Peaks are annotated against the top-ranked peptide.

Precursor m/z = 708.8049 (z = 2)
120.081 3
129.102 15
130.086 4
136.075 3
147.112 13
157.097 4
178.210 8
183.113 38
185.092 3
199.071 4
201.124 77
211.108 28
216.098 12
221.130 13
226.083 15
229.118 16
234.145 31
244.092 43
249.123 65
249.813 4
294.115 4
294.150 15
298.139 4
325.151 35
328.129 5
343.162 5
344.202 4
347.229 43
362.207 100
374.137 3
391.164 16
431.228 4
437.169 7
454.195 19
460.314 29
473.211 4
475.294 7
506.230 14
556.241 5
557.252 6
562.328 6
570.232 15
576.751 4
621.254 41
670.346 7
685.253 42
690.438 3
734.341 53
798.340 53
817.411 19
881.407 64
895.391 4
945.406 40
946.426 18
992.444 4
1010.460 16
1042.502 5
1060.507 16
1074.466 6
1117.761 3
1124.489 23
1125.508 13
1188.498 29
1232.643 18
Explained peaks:
a_2+ 201.12
y_7-CH4SO+ 881.41
y_6-CH4SO+ 734.34
y_6+ 798.34
y_5+ 685.25
y_5-CH4SO+ 621.25
y_7+ 945.41
b_3-H2O+ 325.15
y_9+ 1188.50
b_2-H2O+ 211.11
y_9-CH4SO+ 1124.49
b_4-H2O+ 454.20
y_6-NH3++ 391.16
y_8-CH4SO+ 1010.46
b_2+ 229.12
y_1-H2O+ 129.10
y_4+ 570.23
y_2+ 294.15
y_4-CH4SO+ 506.23
y_1+ 147.11
y_8+ 1074.47
b_3+ 343.16
y_7++ 473.21
y_1-NH3+ 130.09
F immonium 120.08
Best match: EVNEFLDM[Oxidation]EM[Oxidation]K
Assignment confidence: 99%
PTMs: oxidation on M8 and oxidation on M10 | Elemental formula: C59H93N13O23S2 | Monoisotopic mass: 1415.5949 Da | Precursor error: +0.3 ppm | Cleavages seen: 8 of 10 | Protein: Gem-associated protein 5-like (LOC113507272, A0A7E5WYK4) | Position in protein: 1014-1024 | Order not shown by the fragments: E1-V2, M8-E9

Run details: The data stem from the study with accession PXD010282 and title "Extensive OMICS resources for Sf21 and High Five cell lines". The study covers Spodoptera frugiperda and Trichoplusia ni. Conditions of this sample: strain: High Five; material: cells; extract: tryptic peptides, high pH reversed-phase prefractionated; method: MaxQuant Andromeda peak list, HCD FTMS. Digest: trypsin. These are deconvoluted peaks, so an ion of higher charge, the precursor included, can appear at its 1+ m/z.